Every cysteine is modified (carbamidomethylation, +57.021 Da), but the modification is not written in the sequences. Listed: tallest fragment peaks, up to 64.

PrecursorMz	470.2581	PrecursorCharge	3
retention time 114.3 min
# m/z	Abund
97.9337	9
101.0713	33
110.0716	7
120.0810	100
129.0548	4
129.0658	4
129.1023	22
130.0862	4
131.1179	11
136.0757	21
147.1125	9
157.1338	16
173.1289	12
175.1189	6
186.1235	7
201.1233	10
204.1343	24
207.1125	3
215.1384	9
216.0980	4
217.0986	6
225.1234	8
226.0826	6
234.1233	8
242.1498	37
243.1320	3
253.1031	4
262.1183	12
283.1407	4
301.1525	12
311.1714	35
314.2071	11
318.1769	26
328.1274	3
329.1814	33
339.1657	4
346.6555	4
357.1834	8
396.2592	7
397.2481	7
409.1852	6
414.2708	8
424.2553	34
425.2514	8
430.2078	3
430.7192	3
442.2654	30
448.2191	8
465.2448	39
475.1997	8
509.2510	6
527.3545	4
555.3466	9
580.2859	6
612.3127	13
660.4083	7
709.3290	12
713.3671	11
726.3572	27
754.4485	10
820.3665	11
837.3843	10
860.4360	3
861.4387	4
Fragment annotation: {"147.1125": "y1", "204.1343": "y2", "318.1769": "y3", "465.2448": "y4", "612.3127": "y5", "726.3572": "y6", "242.1498": "b2", "329.1814": "b3", "442.2654": "b4", "555.3466": "b5", "129.1023": "y1-H2O", "130.0862": "y1-NH3", "186.1235": "y2-H2O", "301.1525": "y3-NH3", "448.2191": "y4-NH3", "709.3290": "y6-NH3", "837.3843": "y7-NH3", "225.1234": "b2-NH3", "311.1714": "b3-H2O", "424.2553": "b4-H2O", "414.2708": "a4", "527.3545": "a5", "173.1289": "SL-CO internal", "201.1233": "SL internal", "216.0980": "QS internal", "234.1233": "NF-CO internal", "262.1183": "NF internal", "314.2071": "SLL internal", "409.1852": "NFF internal", "101.0713": "immonium Q", "120.0810": "immonium F"}
Candidate peptides:
#1 IQSLLQNFFNGK (confidence 99%)
PTMs: none
Formula: C65H101N17O18
Calculated monoisotopic mass: 1407.7510 Da
Precursor error: +1.0 ppm
Share of listed intensity explained: 73%
Backbone bonds with an ion: 10 of 11
Organism: Nematostella vectensis
Precursor neutral mass: 1407.752 Da
Order not shown by the fragments: I1-Q2

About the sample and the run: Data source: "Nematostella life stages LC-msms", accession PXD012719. The specimen is from Nematostella vectensis. Proteolysis was carried out with trypsin. Spectra were recorded on Q Exactive using HCD fragmentation.